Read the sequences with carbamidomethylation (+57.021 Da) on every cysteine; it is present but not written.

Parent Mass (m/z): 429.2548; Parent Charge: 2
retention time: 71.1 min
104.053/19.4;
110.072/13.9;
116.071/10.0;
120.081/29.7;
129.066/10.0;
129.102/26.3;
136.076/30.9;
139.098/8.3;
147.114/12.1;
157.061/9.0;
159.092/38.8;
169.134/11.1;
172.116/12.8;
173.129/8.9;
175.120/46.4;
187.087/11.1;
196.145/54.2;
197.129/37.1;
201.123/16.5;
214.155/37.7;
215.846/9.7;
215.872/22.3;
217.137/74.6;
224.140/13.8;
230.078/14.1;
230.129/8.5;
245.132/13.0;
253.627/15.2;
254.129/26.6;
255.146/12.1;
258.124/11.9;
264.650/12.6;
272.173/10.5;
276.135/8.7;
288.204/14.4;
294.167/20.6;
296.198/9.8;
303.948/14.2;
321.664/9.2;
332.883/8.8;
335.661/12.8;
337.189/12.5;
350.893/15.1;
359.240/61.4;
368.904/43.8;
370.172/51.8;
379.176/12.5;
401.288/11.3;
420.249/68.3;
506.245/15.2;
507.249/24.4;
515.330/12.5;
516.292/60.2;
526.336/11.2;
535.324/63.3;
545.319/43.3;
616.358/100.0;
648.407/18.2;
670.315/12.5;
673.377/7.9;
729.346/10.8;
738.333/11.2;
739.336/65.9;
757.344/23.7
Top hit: QIAWALR
Match confidence: 99%
PTMs: none | Calculated mass: 856.4919 Da | Matched intensity: 28% | Bonds covered: 5 of 6 | Species: Mus musculus | Precursor neutral mass: 856.495 Da
Fragment assignments: 159.092 is imm W | 175.120 is y1 | 214.155 is a2 | 224.140 is b2-18 | 264.650 is y4-17(2+) | 288.204 is y2 | 359.240 is y3 | 420.249 is parent-18(2+) | 545.319 is y4 | 616.358 is y5

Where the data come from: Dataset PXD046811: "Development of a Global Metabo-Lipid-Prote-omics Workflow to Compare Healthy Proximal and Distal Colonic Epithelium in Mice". Source species: Mus musculus. Protease used: trypsin. The measurements used Q Exactive HF-X as the mass spectrometer and HCD for fragmentation.